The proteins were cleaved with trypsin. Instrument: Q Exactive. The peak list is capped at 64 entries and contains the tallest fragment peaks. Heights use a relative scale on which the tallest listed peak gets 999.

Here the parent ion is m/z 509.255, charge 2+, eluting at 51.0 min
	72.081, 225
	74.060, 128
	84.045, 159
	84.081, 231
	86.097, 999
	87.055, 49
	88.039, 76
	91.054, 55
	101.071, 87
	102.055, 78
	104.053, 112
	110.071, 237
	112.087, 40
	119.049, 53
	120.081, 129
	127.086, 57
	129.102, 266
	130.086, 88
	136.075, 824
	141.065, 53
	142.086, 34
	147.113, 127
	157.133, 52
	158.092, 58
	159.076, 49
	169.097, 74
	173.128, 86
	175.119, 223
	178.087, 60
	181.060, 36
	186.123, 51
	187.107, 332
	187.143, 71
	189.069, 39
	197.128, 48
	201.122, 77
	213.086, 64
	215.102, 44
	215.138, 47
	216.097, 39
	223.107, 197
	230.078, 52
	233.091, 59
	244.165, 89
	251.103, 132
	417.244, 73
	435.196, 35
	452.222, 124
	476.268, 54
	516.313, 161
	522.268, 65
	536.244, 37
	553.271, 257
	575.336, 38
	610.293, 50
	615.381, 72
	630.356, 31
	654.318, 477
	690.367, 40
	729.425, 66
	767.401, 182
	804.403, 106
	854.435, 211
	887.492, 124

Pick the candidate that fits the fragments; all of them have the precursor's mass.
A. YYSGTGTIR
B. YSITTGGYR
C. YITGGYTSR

Final answer: B, YSITTGGYR. Match counts for b and y ions: 2 for A, 7 for B and 2 for C.

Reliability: firm, 99%
Peaks accounted for: 175.119 -> y_1, 452.222 -> y_4, 553.271 -> y_5, 654.318 -> y_6, 767.401 -> y_7, 854.435 -> y_8, 251.103 -> b_2, 158.092 -> y_1-NH3, 435.196 -> y_4-NH3, 536.244 -> y_5-NH3, 233.091 -> b_2-H2O, 223.107 -> a_2, 141.065 -> int(TG-H2O), 159.076 -> int(TG), 173.128 -> int(SI-CO), 187.143 -> int(IT-CO), 197.128 -> int(IT-H2O), 201.122 -> int(SI), 215.138 -> int(IT), 216.097 -> int(TGG), 74.060 -> T immonium, 86.097 -> L/I immonium, 112.087 -> R-NH3 immonium, 136.075 -> Y immonium